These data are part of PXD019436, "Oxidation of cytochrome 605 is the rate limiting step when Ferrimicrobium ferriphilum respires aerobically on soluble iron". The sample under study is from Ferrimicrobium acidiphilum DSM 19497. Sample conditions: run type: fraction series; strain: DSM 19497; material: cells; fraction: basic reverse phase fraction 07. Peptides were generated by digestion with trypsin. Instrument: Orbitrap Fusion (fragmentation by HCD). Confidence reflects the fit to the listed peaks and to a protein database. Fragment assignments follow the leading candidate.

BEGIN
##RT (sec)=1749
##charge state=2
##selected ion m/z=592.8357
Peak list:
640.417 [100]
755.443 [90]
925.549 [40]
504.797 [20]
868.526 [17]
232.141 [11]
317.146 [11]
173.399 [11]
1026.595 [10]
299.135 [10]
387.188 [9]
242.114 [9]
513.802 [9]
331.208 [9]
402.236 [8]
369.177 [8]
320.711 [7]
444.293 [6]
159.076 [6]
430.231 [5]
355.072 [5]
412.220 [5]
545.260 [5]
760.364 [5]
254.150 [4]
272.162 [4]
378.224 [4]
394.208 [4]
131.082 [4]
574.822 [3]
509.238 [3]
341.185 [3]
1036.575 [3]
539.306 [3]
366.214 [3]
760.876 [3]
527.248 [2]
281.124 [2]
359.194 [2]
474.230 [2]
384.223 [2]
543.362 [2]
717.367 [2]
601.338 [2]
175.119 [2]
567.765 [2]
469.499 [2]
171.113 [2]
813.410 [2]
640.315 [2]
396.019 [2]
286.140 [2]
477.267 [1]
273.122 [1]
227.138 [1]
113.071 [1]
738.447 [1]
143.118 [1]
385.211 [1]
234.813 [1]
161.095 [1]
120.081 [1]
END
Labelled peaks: y1 = 175.12, y2 = 232.14, y3 = 331.21, y4 = 444.29, y5 = 543.36, y6 = 640.42, y6^2 = 320.71, y7 = 755.44, y7^2 = 378.22, y8 = 868.53, y9 = 925.55, y10 = 1026.60, y10^2 = 513.80, b2 = 159.08, b4 = 317.15, b5 = 430.23, b6 = 545.26, y10-H2O^2 = 504.80, b3-H2O = 242.11, b4-H2O = 299.14, b5-H2O = 412.22, b6-H2O = 527.25, a2 = 131.08, a5 = 402.24, int GI-CO = 143.12, int GI = 171.11, int TGI-H2O = 254.15, int TGI = 272.16, int GID = 286.14, int STGI = 359.19, int TGID = 387.19
Call: ASTGIDPVLVGR (0.99)
Modified residues: none | Theoretical neutral mass: 1183.6561 Da | Intensity explained: 83% | Bonds covered: 10 of 11 | Protein match: Aspartate-semialdehyde dehydrogenase (asd, A0A0D8FTG2) | Order not shown by the fragments: A1-S2